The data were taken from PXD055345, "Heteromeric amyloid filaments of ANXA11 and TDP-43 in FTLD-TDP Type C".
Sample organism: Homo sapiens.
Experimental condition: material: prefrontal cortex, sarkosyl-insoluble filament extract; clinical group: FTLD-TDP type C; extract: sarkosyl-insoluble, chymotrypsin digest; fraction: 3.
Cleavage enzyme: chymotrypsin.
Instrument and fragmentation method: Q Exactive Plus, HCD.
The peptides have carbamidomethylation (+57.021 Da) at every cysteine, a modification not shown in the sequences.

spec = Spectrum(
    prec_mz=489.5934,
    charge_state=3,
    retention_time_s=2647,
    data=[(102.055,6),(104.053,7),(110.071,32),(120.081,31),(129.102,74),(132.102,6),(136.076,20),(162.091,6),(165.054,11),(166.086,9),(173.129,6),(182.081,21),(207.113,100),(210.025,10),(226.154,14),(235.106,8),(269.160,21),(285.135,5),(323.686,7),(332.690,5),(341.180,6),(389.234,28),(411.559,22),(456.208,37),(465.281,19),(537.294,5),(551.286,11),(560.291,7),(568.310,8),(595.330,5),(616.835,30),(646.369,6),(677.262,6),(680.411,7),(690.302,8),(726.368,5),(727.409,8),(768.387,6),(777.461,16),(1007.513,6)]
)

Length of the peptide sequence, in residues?
Length: 13 residues.

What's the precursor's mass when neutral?
Applying (m/z − 1.00728) × 3 yields 1465.758 Da.

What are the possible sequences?
SFPKDDPSKPVHL (confident)

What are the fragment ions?
110.071 -> immonium H, 120.081 -> immonium F, 132.102 -> y(1), 207.113 -> a(2), 226.154 -> int. PK, 235.106 -> b(2), 269.160 -> y(2), 341.180 -> int. PKD, 389.234 -> y(7)^2, 411.559 -> y(11)^3, 456.208 -> int. PKDD, 465.281 -> y(4), 568.310 -> y(10)^2, 616.835 -> y(11)^2, 646.369 -> int. PSKPVH, 680.411 -> y(6), 690.302 -> b(6), 777.461 -> y(7), 1007.513 -> y(9)